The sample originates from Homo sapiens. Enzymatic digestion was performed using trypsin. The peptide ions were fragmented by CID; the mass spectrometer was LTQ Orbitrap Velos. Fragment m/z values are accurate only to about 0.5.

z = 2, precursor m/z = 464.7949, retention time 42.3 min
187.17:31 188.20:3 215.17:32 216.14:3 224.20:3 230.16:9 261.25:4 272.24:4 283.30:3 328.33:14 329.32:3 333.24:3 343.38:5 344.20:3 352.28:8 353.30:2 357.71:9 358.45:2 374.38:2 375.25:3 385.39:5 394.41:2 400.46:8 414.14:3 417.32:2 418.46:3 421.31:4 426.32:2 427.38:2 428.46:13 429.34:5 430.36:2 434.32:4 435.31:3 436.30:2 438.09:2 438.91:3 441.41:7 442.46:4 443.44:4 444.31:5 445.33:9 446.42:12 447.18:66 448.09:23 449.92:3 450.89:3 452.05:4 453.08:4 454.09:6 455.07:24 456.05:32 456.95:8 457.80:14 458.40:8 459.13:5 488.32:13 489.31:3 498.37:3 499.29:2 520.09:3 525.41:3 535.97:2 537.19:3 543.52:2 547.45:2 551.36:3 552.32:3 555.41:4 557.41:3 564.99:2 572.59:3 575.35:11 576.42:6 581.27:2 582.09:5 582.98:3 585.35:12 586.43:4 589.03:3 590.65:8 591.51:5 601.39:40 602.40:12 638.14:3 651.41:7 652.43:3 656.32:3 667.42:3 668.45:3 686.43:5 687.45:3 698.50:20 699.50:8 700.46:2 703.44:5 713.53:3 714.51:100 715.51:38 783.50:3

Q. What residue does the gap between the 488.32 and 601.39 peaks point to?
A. Peak-to-peak difference 113.07; matches leucine or isoleucine (L/I), residue mass 113.08.

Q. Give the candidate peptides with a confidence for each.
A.
* TLLLLNNK: secure, 99%

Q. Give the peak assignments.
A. y(6) (714.51), y(5) (601.39), y(6) 13C (715.51), precursor-H2O++ (456.05), b(2) (215.17), a(2) (187.17), b(3) (328.33), y(4) (488.32), y(5) 13C (602.40), y(6)++ (357.71), b(4) (441.41), b(6)-NH3 (651.41), y(2) (261.25), y(3) (375.25), b(6) (668.45), y(4) 13C (489.31), b(6)-NH3 13C (652.43)

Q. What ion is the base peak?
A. The peak at m/z 714.51 is the ion y(6), which here means the last 6 residues (LLLNNK), charge 1+.

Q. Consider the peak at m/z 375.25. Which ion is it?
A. Ion y(3) is the peak at m/z 375.25: the last 3 residues (NNK), charge 1+.